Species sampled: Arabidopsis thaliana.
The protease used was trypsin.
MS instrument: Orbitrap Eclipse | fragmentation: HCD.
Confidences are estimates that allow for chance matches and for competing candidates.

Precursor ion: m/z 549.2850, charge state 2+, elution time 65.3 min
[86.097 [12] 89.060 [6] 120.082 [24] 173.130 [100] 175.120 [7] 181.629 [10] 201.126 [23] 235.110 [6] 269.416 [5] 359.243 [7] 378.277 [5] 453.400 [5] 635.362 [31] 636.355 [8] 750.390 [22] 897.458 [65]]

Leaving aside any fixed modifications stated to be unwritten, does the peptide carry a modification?
The answer is no.

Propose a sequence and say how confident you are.
1. SIFDFEAIR | very high

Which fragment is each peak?
86.097: imm(L/I)
120.082: imm(F)
173.130: a2
175.120: y1
201.126: b2
359.243: y3
635.362: y5
750.390: y6
897.458: y7

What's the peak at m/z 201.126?
That peak, m/z 201.126, is b2: the first 2 residues (SI), charge 1+.

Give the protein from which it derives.
Probable phosphoglucomutase, cytoplasmic 1 (At1g23190, O49299), residues 206 to 214 (shared; other genes: 4).

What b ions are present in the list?
b2.

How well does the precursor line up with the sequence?
The error is +0.1 ppm relative to the theoretical m/z of 549.2849.